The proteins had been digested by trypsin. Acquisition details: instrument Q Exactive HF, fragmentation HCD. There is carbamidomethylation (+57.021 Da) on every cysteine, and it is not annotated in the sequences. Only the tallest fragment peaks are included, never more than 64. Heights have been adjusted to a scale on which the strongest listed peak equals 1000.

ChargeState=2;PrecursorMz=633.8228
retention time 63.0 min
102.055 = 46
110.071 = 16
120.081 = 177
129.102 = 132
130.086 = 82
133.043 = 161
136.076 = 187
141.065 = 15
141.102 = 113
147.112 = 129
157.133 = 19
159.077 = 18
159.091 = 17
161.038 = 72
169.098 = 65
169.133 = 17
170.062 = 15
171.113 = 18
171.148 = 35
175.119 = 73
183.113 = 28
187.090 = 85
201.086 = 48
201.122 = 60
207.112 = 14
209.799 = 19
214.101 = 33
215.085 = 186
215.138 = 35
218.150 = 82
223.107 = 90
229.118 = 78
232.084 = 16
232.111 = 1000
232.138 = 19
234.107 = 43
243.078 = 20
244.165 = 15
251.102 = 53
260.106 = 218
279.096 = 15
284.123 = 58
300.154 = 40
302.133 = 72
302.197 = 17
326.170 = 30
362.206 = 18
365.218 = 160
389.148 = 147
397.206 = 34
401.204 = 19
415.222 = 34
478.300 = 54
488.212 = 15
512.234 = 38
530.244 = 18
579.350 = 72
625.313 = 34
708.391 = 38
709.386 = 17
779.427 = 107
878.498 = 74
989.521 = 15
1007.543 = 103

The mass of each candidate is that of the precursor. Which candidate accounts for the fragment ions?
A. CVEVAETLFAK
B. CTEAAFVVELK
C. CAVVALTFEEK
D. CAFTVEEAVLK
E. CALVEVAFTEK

Option: A; peptide: CVEVAETLFAK. Matched fragment ions of the b and y series: 12 for A, 1 for B, 1 for C, 1 for D and 1 for E.

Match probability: 99%
Interpreted peaks:
- 232.111: a2
- 260.106: b2
- 120.081: immonium F
- 133.043: a1
- 365.218: y3
- 389.148: b3
- 129.102: y1-H2O
- 147.112: y1
- 779.427: y7
- 1007.543: y9
- 130.086: y1-NH3
- 218.150: y2
- 229.118: internal-VE
- 878.498: y8
- 579.350: y5
- 302.133: internal-AET
- 201.122: y2-NH3
- 284.123: internal-AET-H2O
- 478.300: y4
- 201.086: internal-AE
- 102.055: immonium E
- 300.154: internal-EVA
- 708.391: y6
- 215.138: internal-TL
- 625.313: parent-NH3^2
- 401.204: internal-VAET
- 362.206: internal-TLF
- 171.113: internal-VA
- 488.212: b4
- 989.521: y9-H2O